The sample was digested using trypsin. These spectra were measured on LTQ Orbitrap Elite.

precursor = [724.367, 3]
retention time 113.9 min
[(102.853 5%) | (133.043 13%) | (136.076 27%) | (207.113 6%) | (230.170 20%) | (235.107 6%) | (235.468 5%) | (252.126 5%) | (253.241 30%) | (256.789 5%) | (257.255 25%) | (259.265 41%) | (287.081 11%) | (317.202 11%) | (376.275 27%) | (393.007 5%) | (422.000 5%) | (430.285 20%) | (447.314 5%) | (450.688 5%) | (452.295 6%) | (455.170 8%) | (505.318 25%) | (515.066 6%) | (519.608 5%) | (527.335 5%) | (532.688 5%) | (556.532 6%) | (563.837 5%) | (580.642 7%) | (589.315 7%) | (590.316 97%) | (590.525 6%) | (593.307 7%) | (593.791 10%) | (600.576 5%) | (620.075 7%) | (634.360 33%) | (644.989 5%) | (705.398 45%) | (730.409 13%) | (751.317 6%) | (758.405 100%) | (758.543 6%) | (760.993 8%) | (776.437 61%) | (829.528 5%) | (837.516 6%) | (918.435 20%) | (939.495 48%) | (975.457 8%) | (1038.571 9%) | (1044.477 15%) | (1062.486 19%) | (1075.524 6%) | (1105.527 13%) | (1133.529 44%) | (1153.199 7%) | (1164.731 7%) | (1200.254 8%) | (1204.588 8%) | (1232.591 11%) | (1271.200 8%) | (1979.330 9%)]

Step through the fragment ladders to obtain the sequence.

Precursor (3+) at m/z 724.367: neutral mass 2170.079 Da.

Beginning at water plus a proton (19.018), read the y ions from the C-terminus:
y1 376.275: +357.257 = K(+229.16)
y2 505.318: +129.043 = E
y3 634.360: +129.042 = E
y4 705.398: +71.038 = A
y5 776.437: +71.039 = A
y6 939.495: +163.058 = Y
y7 1038.571: +99.076 = V
From the final y ion to the whole peptide (MH+): 1132.52 = a stretch that the mass alone does not identify

The b-ion series, read from the N-terminus, with a start of 1.007 (one proton):
b1 317.202: +316.195 = S with the terminal +229.16
b2 430.285: +113.083 = L/I
b3 590.316: +160.031 = C(+57.02)
b5 758.405: +168.089 = a gap (could be A + P, in either order)
b6 918.435: +160.030 = C(+57.02)
b7 975.457: +57.022 = G
b8 1062.486: +87.029 = S
b9 1133.529: +71.043 = A
b10 1232.591: +99.062 = V

The steps fix (+229.16)-SLC(+57.02)[168.089]C(+57.02)GSAVYAAEEK(+229.16), where a mass stands for residues that they leave open. Each L may be isoleucine.

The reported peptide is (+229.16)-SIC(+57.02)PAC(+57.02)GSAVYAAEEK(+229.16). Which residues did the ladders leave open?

- PA: calculated 168.090, observed 168.089
Its calculated mass is 2170.080 Da, and the precursor gives 2170.079.

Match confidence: very high
What each peak is: y1 +K(+229.16) at 376.275, y2 +E at 505.318, y3 +E at 634.360, y4 +A at 705.398, y5 +A at 776.437, y6 +Y at 939.495, y7 +V at 1038.571, b1 +(+229.16)-S at 317.202, b2 +I at 430.285, b3 +C(+57.02) at 590.316, b5 +PA at 758.405, b6 +C(+57.02) at 918.435, b7 +G at 975.457, b8 +S at 1062.486, b9 +A at 1133.529, b10 +V at 1232.591, b8-H2O at 1044.477, a5 at 730.409, a9 at 1105.527, int YA-CO at 207.113, int YA at 235.107, C(cam) immonium at 133.043, Y immonium at 136.076, whole tag at 230.170